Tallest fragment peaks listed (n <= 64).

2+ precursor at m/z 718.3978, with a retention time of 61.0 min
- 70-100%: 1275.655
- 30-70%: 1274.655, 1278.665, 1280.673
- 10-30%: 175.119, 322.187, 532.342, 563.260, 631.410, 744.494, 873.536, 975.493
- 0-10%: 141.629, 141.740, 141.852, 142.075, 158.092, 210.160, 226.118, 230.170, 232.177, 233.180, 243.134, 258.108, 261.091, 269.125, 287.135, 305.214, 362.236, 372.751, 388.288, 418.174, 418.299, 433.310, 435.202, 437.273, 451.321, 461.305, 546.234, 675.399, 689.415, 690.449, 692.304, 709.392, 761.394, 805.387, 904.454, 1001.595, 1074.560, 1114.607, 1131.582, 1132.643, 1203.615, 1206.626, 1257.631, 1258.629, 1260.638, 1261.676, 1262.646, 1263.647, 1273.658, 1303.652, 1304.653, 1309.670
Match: [+304.2071]-GVAVLEQMER (0.99)
Modifications: a TMTpro tag on the N-terminus
Elemental formula: C55[13C]7H107N15[15N]2O19S
Calculated monoisotopic mass: 1434.7825 Da
Mass error: -1.0 ppm
Share of listed intensity explained: 32%
Backbone bonds with an ion: 9 of 9
Protein: Evolutionarily conserved signaling intermediate in Toll pathway, mitochondrial (Ecsit, Q9QZH6)
Residues: 161-170
Order taken from the database: none
Interpreted peaks:
* 158.092 = y1-NH3
* 175.119 = y1
* 287.135 = y2-NH3
* 305.214 = tag ion
* 362.236 = b1
* 418.174 = y3-NH3
* 433.310 = a2
* 435.202 = y3
* 461.305 = b2
* 532.342 = b3
* 546.234 = y4-NH3
* 563.260 = y4
* 631.410 = b4
* 692.304 = y5
* 709.392 = parent-H2O²⁺
* 744.494 = b5
* 805.387 = y6
* 873.536 = b6
* 904.454 = y7
* 975.493 = y8
* 1001.595 = b7
* 1074.560 = y9
* 1132.643 = b8
* 1261.676 = b9

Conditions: Species sampled: Mus musculus. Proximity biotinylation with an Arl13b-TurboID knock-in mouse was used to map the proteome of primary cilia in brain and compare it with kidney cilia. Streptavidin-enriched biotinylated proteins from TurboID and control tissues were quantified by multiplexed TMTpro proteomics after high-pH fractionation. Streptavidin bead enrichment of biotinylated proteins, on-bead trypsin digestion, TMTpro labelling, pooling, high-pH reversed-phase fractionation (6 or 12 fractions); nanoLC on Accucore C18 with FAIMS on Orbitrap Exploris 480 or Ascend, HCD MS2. Conditions of this sample: extract: streptavidin-enriched biotinylated proteins; fraction: fraction 4. The protein sample was treated with trypsin for digestion. MS/MS fragmentation: HCD.